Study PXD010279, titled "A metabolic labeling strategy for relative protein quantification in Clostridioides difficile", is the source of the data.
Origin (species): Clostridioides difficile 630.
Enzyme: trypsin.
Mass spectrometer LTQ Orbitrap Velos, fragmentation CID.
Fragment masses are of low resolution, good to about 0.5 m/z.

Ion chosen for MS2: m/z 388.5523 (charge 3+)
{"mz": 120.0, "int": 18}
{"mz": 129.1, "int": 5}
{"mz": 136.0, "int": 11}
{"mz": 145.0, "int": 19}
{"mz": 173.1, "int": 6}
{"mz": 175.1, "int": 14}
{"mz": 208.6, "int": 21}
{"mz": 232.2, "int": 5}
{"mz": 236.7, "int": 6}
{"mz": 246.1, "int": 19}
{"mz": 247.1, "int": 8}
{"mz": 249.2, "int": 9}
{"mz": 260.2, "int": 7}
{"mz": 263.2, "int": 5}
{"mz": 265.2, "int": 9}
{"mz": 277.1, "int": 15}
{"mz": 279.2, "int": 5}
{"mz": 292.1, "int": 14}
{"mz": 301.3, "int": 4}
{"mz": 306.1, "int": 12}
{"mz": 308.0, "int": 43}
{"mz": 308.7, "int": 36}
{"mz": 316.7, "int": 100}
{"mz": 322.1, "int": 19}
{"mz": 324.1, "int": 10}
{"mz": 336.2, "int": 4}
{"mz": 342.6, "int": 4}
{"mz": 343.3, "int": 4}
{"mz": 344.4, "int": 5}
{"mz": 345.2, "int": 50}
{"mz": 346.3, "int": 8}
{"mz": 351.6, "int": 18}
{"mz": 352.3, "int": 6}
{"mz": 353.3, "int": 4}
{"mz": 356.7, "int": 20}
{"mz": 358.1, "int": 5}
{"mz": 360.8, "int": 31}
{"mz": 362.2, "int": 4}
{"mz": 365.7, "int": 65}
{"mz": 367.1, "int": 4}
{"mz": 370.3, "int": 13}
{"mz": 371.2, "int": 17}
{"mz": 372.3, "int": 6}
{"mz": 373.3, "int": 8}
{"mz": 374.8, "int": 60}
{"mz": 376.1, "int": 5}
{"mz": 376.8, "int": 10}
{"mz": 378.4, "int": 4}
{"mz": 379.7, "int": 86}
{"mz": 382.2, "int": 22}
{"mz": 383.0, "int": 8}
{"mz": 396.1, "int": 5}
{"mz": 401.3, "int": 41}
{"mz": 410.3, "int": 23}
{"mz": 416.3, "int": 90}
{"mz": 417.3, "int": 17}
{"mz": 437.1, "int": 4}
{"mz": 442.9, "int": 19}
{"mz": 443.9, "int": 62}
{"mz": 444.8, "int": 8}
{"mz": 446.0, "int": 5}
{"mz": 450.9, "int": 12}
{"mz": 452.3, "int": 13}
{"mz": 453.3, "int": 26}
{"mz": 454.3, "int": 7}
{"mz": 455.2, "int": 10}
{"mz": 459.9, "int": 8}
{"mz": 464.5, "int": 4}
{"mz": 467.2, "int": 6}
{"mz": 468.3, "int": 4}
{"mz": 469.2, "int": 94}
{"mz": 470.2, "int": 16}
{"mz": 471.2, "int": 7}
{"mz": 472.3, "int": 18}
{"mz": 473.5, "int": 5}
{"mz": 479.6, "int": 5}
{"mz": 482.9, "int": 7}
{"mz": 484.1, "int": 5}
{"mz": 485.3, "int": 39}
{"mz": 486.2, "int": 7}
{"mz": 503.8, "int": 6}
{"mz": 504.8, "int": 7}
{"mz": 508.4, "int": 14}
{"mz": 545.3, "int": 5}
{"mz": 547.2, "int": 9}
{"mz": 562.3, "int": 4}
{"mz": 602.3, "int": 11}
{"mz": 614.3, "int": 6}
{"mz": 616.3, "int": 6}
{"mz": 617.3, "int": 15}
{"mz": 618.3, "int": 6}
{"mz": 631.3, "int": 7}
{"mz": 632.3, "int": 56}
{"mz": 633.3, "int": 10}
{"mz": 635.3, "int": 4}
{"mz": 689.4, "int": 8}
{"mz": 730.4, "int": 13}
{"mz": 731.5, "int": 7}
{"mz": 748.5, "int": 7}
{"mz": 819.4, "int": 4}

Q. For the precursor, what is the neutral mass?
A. The neutral mass is 1162.635 Da, from (m/z − 1.00728) × 3.

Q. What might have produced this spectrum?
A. EKVDYLAVAR
Confidence: 0.99

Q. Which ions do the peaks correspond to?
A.
immonium Y	136.0
y(1)	175.1
y(4)²⁺	208.6
y(2)	246.1
y(5)²⁺	265.2
y(3)	345.2
b(6)-H2O²⁺	365.7
b(6)²⁺	374.8
b(7)-H2O²⁺	401.3
b(7)²⁺	410.3
y(4)	416.3
y(4)+i	417.3
b(8)-H2O²⁺	450.9
b(4)-NH3	455.2
b(8)²⁺	459.9
b(4)	472.3
b(4)+i	473.5
b(5)-H2O	617.3
b(5)	635.3
b(6)-H2O	730.4
b(6)-H2O+i	731.5
b(6)	748.5
b(7)	819.4

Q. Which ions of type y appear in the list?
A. y1, y2, y3, y4 and y5.

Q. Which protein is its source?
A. Alanine racemase (alr2, Q180W0), residues 57 to 66.